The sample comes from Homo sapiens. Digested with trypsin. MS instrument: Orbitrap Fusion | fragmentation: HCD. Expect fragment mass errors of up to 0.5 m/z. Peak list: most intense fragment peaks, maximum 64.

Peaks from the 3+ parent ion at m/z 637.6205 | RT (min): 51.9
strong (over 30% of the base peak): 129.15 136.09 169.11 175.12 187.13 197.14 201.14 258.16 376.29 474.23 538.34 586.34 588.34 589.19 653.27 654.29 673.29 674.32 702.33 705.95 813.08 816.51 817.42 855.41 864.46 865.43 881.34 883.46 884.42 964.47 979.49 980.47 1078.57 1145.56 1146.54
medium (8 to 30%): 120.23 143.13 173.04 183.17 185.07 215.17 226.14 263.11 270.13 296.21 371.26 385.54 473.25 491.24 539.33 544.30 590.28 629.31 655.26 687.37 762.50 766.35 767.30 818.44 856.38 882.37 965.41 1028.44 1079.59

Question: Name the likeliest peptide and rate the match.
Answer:
#1 EREEEPLFDIDSEM[+15.9949]R: very strong

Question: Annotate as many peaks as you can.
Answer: 175.12 y1; 226.14 y3^2+; 538.34 y4; 653.27 y5; 766.35 y6; 881.34 y7; 1028.44 y8; 544.30 b4; 673.29 b5; 883.46 b7; 1145.56 b9; 687.37 b11^2+; 258.16 a2; 120.23 imm F; 654.29 y5 13C; 674.32 b5 13C; 882.37 y7 13C; 884.42 b7 13C; 1146.54 b9 13C

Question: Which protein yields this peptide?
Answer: Titin (TTN, Q8WZ42), residues 27106 to 27120.

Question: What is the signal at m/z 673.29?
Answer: The peak at m/z 673.29 comes from b5, that is, the first 5 residues (EREEE), charge 1+.

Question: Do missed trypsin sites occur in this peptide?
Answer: Yes, 1: after R2.

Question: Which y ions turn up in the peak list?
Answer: y1, y3, y4, y5, y6, y7 and y8.